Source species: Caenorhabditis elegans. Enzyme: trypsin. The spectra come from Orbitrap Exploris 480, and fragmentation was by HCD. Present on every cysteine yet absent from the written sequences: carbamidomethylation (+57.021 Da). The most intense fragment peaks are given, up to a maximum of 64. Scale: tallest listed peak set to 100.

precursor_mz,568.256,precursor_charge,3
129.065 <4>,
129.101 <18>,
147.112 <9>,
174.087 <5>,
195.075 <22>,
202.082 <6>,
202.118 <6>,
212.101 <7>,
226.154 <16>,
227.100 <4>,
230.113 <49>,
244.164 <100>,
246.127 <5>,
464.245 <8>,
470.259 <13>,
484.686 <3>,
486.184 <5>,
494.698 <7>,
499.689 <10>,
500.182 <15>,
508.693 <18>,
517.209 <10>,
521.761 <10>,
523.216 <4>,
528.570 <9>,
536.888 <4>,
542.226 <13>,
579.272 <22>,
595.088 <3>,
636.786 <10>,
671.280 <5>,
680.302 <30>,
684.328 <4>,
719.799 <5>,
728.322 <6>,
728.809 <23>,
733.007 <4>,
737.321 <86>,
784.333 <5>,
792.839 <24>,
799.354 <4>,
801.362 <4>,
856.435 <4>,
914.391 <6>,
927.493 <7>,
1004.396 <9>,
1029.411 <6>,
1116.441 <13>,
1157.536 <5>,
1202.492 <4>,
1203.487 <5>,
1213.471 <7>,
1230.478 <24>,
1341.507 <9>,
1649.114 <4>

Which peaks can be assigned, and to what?
129.101 y1-H2O, 147.112 y1, 174.087 int NS-CO, 202.082 int NS, 202.118 a2, 212.101 b2-H2O, 226.154 y2-H2O, 227.100 int EP, 230.113 b2, 244.164 y2, 464.245 y8(2+), 470.259 y4, 521.761 y9(2+), 579.272 y10(2+), 636.786 y11(2+), 680.302 y12(2+), 728.322 y13-H2O(2+), 728.809 y13-NH3(2+), 737.321 y13(2+), 792.839 y14-NH3(2+), 927.493 y8, 1157.536 y10

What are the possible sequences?
1) TQNSDDDATREPEPK (99%)

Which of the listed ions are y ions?
y1, y2, y4, y8, y9, y10, y11, y12 and y13.

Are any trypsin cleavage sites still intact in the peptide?
The number of missed sites is 1: after R10.

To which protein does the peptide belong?
Proteasomal ubiquitin receptor ADRM1 homolog (rpn-13, Q09289), residues 348 to 362.

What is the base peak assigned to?
It is y2 at m/z 244.164: the last 2 residues (PK), charge 1+.